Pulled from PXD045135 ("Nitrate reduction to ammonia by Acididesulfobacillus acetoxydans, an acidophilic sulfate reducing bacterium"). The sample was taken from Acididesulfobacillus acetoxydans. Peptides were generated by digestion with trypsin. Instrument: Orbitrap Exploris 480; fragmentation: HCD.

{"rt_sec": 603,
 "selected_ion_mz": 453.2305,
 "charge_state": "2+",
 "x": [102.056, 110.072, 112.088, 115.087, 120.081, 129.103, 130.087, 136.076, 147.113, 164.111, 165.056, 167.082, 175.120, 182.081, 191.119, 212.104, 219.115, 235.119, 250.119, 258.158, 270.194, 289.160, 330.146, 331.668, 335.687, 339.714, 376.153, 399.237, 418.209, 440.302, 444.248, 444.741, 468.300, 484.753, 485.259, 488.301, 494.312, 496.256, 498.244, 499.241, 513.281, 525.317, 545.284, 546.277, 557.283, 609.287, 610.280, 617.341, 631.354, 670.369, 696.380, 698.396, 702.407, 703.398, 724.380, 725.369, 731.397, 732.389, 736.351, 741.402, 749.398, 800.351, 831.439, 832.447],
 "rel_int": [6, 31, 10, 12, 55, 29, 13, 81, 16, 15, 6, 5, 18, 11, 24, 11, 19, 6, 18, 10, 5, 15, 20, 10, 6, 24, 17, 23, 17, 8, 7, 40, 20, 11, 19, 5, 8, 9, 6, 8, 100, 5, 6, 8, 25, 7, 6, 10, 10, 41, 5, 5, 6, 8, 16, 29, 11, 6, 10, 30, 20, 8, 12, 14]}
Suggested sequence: RIENPNY [highly likely, 85%]
Mods: none; Monoisotopic mass: 904.4403 Da; Share of listed intensity explained: 26%; Backbone bonds with an ion: 4 of 6; Protein: Polysaccharide deacetylase (DEACI_2363, A0A8S0XBW1); Position in protein: 300-306; Precursor neutral mass: 904.446 Da; Stretches of unproven order: R1-I2, P5-N6
Ion assignments: y(1) 182.081, b(2) 270.194, b(3) 399.237, b(4) 513.281, b(6) 724.380, y(3)-NH3 376.153, b(4)-NH3 496.256, a(6) 696.380, imm E 102.056, imm R-NH3 112.088, imm Y 136.076